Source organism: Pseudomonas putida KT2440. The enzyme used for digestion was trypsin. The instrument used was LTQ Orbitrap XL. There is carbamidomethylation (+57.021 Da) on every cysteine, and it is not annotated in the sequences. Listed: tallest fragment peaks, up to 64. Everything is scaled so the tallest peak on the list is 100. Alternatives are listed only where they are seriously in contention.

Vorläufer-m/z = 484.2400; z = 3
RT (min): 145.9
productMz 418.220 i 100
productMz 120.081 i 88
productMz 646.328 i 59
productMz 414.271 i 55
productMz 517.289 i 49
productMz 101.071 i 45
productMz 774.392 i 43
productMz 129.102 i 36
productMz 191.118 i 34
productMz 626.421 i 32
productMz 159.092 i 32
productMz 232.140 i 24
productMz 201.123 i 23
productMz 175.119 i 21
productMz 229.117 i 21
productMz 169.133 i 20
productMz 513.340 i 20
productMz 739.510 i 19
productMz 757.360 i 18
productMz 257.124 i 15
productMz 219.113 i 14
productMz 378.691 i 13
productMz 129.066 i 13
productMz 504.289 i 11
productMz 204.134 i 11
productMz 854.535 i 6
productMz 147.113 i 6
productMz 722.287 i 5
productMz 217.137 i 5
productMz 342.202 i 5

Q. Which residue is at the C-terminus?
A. That is arginine (R).

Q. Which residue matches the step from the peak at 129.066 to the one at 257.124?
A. For a gap of 128.058, the match is glutamine (Q), with residue mass 128.059.

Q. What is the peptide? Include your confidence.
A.
1) AGQFSSVQEVWGR (confidence 99%)

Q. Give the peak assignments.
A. 418.22 y3, 120.08 imm F, 646.33 y5, 517.29 y4, 101.07 a2, 774.39 y6, 159.09 imm W, 232.14 y2, 175.12 y1, 757.36 y6-NH3, 257.12 b3, 378.69 y6-H2O^2+, 129.07 b2
Probably mixed in: LDILVPVAK (2+), giving 147.11 y1, 229.12 b2, 342.20 b3, 414.27 y4, 513.34 y5, 626.42 y6, 739.51 y7, 854.54 y8